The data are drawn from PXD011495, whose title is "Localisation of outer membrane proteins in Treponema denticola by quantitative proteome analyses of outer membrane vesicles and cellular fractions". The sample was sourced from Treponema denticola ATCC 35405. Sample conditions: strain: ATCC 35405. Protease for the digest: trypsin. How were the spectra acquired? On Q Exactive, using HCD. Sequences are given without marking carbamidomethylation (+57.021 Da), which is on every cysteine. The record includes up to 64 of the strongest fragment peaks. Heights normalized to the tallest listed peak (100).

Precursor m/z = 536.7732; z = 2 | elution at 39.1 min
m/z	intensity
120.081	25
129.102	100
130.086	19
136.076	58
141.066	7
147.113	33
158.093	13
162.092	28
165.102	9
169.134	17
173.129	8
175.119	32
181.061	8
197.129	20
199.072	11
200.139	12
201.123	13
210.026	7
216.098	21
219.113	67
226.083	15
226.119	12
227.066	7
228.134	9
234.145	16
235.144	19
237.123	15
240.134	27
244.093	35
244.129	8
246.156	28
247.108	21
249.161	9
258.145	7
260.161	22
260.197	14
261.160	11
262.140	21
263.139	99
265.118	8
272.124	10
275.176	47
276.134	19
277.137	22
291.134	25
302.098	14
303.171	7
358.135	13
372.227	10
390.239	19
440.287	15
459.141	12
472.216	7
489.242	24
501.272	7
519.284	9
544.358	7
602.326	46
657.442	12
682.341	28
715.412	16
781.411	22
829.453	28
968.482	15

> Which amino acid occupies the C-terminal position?
The residue is arginine (R).

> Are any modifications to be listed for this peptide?
No, none to report.

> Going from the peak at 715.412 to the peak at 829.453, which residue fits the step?
Measured gap 114.041 versus residue mass 114.043: a match to asparagine (N).

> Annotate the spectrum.
175.119 y1
246.156 y2
489.242 y4
602.326 y5
715.412 y6
829.453 y7
244.093 b2
358.135 b3
158.093 y1-NH3
472.216 y4-NH3
226.083 b2-H2O
227.066 b2-NH3
216.098 a2

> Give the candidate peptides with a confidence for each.
NENILNEAR (very strong, 99%)

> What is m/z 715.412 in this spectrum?
Ion y6 is the peak at m/z 715.412: the last 6 residues (ILNEAR), charge 1+.

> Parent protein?
Uncharacterized protein (TDE_1300, Q73N56), residues 77 to 85.

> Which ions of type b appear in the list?
b2 and b3.